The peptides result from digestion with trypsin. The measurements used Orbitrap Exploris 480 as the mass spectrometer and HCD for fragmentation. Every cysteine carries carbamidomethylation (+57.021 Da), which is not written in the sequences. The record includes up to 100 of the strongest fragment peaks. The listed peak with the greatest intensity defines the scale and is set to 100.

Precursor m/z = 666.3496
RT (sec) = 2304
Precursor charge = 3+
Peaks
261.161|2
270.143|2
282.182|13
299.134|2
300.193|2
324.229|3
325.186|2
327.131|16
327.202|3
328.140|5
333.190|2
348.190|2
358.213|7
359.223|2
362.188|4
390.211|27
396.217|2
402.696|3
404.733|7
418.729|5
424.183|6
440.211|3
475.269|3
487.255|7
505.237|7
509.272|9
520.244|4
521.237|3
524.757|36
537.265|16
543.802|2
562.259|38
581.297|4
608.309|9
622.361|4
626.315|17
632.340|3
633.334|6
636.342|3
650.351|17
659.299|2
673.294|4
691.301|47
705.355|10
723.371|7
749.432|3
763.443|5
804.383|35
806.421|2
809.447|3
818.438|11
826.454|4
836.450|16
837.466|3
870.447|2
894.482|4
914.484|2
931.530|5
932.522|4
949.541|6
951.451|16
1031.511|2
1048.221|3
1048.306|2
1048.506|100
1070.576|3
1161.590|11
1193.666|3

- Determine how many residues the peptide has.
  Its length is 19 residues.

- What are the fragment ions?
  y3 +TGR = 333.19; y4 +G = 390.21; y5 +D = 505.24; y6 +G = 562.26; y7 +E = 691.30; y8 +I = 804.38; y8 2+ = 402.70; y9 +F = 951.45; y10 +P = 1048.51; y10 2+ = 524.76; y11 +I = 1161.59; y11 2+ = 581.30; b3 +LSV = 300.19; b6 +PDN = 626.32; b7 +P = 723.37; b8 +I = 836.45; b9 +I = 949.54; b11 +PF = 1193.67; y7-H2O = 673.29; b3-H2O = 282.18; b6-H2O = 608.31; b7-H2O = 705.36; b8-H2O = 818.44; b9-H2O = 931.53; b9-NH3 = 932.52; internal-FI = 261.16; internal-PII = 324.23; internal-NPI = 325.19; internal-PDN = 327.13; internal-IPF = 358.21; internal-PDNP = 424.18; internal-DNPI = 440.21; internal-PFIE = 487.26; internal-PDNPI = 537.27; internal-PDNPII = 650.35; internal-PFIEGD = 659.30

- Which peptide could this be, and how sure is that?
  LSVPDNPIIPFIEGDGTGR
P(correct): 99%
Alternative assignments: none found

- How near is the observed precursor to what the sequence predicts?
  The deviation from the calculated m/z of 666.3495 is +0.2 ppm.